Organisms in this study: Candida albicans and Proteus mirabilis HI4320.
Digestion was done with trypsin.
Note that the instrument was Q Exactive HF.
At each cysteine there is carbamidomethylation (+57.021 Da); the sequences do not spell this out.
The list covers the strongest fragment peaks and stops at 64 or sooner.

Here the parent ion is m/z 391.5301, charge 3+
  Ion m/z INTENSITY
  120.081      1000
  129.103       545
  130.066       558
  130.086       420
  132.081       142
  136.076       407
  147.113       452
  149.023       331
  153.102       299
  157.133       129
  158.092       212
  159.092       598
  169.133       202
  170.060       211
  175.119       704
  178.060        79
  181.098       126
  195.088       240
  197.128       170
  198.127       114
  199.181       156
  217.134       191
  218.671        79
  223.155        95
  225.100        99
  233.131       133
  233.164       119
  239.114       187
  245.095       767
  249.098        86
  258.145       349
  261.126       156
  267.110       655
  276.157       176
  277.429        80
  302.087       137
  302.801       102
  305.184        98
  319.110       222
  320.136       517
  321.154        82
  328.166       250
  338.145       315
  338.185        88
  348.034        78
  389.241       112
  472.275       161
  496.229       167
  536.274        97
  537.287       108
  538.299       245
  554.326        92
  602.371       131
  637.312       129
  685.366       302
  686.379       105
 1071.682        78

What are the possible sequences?
HEAWLM(+15.99)LEK
Confidence in the match: confident

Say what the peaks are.
147.113  y1+
276.157  y2+
389.241  y3+
536.274  y4+
267.110  b2+
338.145  b3+
637.312  b5+
129.103  y1-H2O+
130.086  y1-NH3+
258.145  y2-H2O+
472.275  y4-CH4SO+
249.098  b2-H2O+
320.136  b3-H2O+
239.114  a2+
159.092  imm. W

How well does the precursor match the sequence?
Using the theoretical m/z of 391.5305, one obtains an error of -0.9 ppm.